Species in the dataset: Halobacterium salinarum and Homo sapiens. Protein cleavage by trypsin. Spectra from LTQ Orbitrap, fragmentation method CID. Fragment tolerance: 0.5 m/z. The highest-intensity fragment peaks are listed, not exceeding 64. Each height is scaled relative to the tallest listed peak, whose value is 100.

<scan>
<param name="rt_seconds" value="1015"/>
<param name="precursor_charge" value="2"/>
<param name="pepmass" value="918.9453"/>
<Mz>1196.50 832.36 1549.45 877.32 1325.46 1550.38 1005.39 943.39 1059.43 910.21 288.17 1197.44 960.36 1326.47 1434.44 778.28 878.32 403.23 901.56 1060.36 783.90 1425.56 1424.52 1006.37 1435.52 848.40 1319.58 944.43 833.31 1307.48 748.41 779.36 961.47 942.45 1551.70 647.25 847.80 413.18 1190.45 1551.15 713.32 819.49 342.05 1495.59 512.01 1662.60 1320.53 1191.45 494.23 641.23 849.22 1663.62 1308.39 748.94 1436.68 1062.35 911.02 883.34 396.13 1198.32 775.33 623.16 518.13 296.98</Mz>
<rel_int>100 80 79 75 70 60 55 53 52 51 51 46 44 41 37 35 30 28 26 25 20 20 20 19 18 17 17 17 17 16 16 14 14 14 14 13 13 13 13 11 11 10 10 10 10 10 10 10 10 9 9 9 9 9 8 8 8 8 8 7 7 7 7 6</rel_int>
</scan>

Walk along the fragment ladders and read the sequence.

For precursor m/z 918.9453 and charge 2+: neutral mass 1835.876 Da.

The y ions, taken from the C-terminus, build up from water plus a proton (19.018):
y2 288.17: +269.15 = a gap that fits L/I + R (order open)
y3 403.23: +115.06 = D
y4 518.13: +114.90 = D
y5 647.25: +129.12 = E
y6 775.33: +128.08 = K/Q
y7 832.36: +57.03 = G
y8 960.36: +128.00 = K/Q
y9 1059.43: +99.07 = V
y10 1196.50: +137.07 = H
y11 1325.46: +128.96 = E
y12 1424.52: +99.06 = V
y13 1495.59: +71.07 = A
Between the last y ion and the whole peptide (MH+): 341.29 = a gap (residues unknown)

For the b series, read from the N-terminus and start from a proton (1.007):
b? 342.05: +341.04 = a gap (residues unknown)
b? 413.18: +71.13 = A
b? 512.01: +98.83 = V
b? 641.23: +129.22 = E
b? 778.28: +137.05 = H
b? 877.32: +99.04 = V
b? 1005.39: +128.07 = K/Q
b? 1062.35: +56.96 = G
b? 1190.45: +128.10 = K/Q
b? 1319.58: +129.13 = E
b? 1434.44: +114.86 = D
b? 1549.45: +115.01 = D
b? 1662.60: +113.15 = L/I
From: last b ion; to: whole peptide (MH+ - H2O); difference: 156.27 = R

Partial sequence: [341.04]AVEHV(K/Q)G(K/Q)EDDLR. Mass does not tell L from I, so L stands for either.

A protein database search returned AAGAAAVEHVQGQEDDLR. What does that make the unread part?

Gap 341.04 -> AAGAA (341.170)
Whole peptide: calculated 1835.876 Da, measured 1835.876.

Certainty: 0.99
Annotated peaks: 288.17 is y2; 342.05 is b5; 396.13 is b6-NH3; 403.23 is y3; 413.18 is b6; 494.23 is b7-H2O; 512.01 is b7; 518.13 is y4; 623.16 is b8-H2O; 641.23 is b8; 647.25 is y5; 748.41 is y13++; 775.33 is y6; 778.28 is b9; 779.36 is b9 M+1; 783.90 is y14++; 819.49 is y15++; 832.36 is y7; 833.31 is y7 M+1; 847.80 is y16++; 877.32 is b10; 878.32 is b10 M+1; 883.34 is y17++; 910.21 is precursor-H2O++; 942.45 is y8-H2O; 960.36 is y8; 961.47 is y8 M+1; 1005.39 is b11; 1006.37 is b11 M+1; 1059.43 is y9; 1060.36 is y9 M+1; 1062.35 is b12; 1190.45 is b13; 1191.45 is b13 M+1; 1196.50 is y10; 1197.44 is y10 M+1; 1307.48 is y11-H2O; 1308.39 is y11-H2O M+1; 1319.58 is b14; 1320.53 is b14 M+1; 1325.46 is y11; 1326.47 is y11 M+1; 1424.52 is y12; 1425.56 is y12 M+1; 1434.44 is b15; 1435.52 is b15 M+1; 1495.59 is y13; 1549.45 is b16; 1550.38 is b16 M+1; 1662.60 is b17; 1663.62 is b17 M+1